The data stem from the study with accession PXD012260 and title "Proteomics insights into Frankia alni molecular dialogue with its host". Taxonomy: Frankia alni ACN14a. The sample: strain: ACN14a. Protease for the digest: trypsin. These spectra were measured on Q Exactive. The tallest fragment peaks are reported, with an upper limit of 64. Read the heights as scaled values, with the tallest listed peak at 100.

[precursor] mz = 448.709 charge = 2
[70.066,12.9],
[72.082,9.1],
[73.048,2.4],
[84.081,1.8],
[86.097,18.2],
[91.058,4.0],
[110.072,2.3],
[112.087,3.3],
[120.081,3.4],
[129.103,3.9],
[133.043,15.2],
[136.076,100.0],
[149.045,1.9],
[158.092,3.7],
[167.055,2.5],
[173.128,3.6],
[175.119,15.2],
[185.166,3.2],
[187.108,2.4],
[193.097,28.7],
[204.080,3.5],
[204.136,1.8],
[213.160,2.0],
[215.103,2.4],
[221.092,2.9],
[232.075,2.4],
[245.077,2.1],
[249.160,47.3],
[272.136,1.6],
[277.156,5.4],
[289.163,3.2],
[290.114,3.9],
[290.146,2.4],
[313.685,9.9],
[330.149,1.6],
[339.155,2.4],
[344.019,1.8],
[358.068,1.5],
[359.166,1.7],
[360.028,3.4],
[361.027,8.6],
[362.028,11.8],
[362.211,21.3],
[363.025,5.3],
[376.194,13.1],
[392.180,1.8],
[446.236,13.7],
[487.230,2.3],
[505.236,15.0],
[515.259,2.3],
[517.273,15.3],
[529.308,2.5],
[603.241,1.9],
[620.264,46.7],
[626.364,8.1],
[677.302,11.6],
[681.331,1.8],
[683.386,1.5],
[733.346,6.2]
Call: YLDESGGR
Probability: 99%
PTMs: none
Matched intensity: 54%
Bond coverage: 6 of 7
From protein: Inosine-5'-monophosphate dehydrogenase (FRAAL1140, Q0RRL4)
Residues: 252-259
Measured neutral mass: 895.403 Da
Stretches of unproven order: none
Fragment matches: 86.097 imm L/I; 112.087 imm R-NH3; 136.076 imm Y; 158.092 y1-NH3; 175.119 y1; 245.077 int DE; 249.160 a2; 272.136 y3-NH3; 277.156 b2; 289.163 y3; 359.166 y4-NH3; 376.194 y4; 392.180 b3; 487.230 y5-H2O; 505.236 y5; 603.241 y6-NH3; 620.264 y6; 733.346 y7